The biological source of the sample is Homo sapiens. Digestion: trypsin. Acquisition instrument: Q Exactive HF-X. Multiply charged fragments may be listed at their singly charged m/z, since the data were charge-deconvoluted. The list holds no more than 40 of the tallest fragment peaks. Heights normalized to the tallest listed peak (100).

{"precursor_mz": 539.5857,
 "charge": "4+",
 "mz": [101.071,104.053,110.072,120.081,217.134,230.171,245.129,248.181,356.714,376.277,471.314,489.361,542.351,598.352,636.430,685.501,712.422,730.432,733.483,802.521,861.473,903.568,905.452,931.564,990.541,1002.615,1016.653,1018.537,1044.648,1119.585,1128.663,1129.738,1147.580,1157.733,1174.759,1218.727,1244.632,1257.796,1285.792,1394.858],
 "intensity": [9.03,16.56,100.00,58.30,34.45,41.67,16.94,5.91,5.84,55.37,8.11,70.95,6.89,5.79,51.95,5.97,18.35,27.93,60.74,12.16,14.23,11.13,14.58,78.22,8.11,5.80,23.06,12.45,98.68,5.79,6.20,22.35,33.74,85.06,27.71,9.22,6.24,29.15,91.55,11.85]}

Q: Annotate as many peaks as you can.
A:
Q immonium: 101.071
H immonium: 110.072
F immonium: 120.081
int PF-CO: 217.134
tag ion: 230.171
int PF: 245.129
y_1: 376.277
y_2: 489.361
y_3: 636.430
y_4: 733.483
b_4: 802.521
a_5: 903.568
b_5: 931.564
a_6: 1016.653
b_6: 1044.648
a_7: 1129.738
b_7: 1157.733
a_8: 1257.796
b_8: 1285.792

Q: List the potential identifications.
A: (tmt)-GSAK(tmt)ELLQHPFLK(tmt)
P(correct): 99%